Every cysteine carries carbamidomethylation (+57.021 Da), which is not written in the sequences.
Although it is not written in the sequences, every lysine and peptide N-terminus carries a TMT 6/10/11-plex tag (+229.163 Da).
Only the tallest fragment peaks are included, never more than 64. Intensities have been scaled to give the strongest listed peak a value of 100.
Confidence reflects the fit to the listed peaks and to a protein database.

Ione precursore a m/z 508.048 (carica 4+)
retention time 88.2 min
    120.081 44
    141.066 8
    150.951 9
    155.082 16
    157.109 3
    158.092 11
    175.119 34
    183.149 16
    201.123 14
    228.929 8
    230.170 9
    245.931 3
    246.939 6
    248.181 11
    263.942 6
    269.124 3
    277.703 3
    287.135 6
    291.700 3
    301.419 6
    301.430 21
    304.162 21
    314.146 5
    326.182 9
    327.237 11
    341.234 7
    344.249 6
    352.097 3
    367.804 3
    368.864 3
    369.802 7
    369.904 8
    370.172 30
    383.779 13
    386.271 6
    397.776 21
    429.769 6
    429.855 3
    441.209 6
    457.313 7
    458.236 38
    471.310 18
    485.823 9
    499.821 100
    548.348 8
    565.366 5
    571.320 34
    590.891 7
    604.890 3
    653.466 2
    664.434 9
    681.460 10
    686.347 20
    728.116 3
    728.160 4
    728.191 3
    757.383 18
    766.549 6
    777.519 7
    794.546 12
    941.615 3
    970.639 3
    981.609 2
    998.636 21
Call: RPVVLFGPIADIAM[Oxidation]ER
How sure: strong, 90%
Mods: oxidation on M14
Elemental formula: C89[13C]4H154N23[15N]O24S
Bonds covered: 10 of 15
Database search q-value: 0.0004
Protein: Tight junction protein 2 (Tjp2, Q9Z0U1)
Protein's organism: Mus musculus
Observed mass: 2028.163 Da
Identified fragments:
b7(2+)	499.821
Imm-F	120.081
y4-CH4SO	458.236
y1	175.119
y5-CH4SO	571.320
y2	304.162
b5(2+)	397.776
b7	998.636
y6-CH4SO	686.347
y7-CH4SO	757.383
b6(2+)	471.310
internal-GP	155.082
b5	794.546
y1-NH3	158.092
b4	681.460
cleaved tag	230.170
b4-NH3	664.434
b8(2+)	548.348
b4(2+)	341.234
b5-NH3	777.519
a5	766.549
b1	386.271
y2-NH3	287.135
b3-NH3	565.366
a7	970.639
b9(2+)	604.890
y1-H2O	157.109
b6	941.615
b3(2+)	291.700
b7-NH3	981.609
a4	653.466

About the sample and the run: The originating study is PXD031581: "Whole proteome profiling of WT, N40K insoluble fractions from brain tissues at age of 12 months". Taxonomy: Mus musculus. Sample details: run type: fraction series; material: hippocampus; time: 12 months of age; extract: RIPA-insoluble fraction (8 M urea, 2% SDS); tmt mix: wild type and N40K transgenic; fraction: 29. Peptides were produced with trypsin as the protease. The mass spectrometer used was Q Exactive HF, with HCD as the fragmentation method.